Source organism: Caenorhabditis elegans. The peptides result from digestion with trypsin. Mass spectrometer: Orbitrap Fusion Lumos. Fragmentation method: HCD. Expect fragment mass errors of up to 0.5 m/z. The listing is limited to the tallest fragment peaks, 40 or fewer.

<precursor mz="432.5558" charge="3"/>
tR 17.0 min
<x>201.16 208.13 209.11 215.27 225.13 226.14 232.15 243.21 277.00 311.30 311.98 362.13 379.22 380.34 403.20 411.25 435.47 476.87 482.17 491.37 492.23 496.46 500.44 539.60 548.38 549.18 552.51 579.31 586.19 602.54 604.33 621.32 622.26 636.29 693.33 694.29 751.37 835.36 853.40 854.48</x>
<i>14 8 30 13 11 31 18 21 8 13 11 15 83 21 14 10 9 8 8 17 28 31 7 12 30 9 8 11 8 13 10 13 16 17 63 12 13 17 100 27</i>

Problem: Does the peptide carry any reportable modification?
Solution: Yes, this peptide has carbamidomethylation on C5.

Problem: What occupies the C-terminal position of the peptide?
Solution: Arginine (R).

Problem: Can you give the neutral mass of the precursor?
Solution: 1294.646 Da, found by subtracting 1.00728 from the m/z and multiplying the difference by 3.

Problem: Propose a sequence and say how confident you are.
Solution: SINKC[+57.0215]GGSIFGR, 99%

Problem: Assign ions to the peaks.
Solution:
- 232.15: y2+
- 379.22: y3+
- 492.23: y4+
- 579.31: y5+
- 636.29: y6+
- 693.33: y7+
- 853.40: y8+
- 491.37: y9++
- 548.38: y10++
- 201.16: b2+
- 835.36: y8-H2O+
- 586.19: b5-NH3+
- 552.51: b11-H2O++
- 380.34: y3+ isotope
- 694.29: y7+ isotope
- 854.48: y8+ isotope

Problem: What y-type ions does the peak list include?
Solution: y2, y3, y4, y5, y6, y7, y8, y9 and y10.

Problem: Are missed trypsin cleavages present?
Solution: 1: after K4.

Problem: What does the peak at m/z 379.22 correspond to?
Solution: The peak at m/z 379.22 is the ion y3+, which here means the last 3 residues (FGR), charge 1+.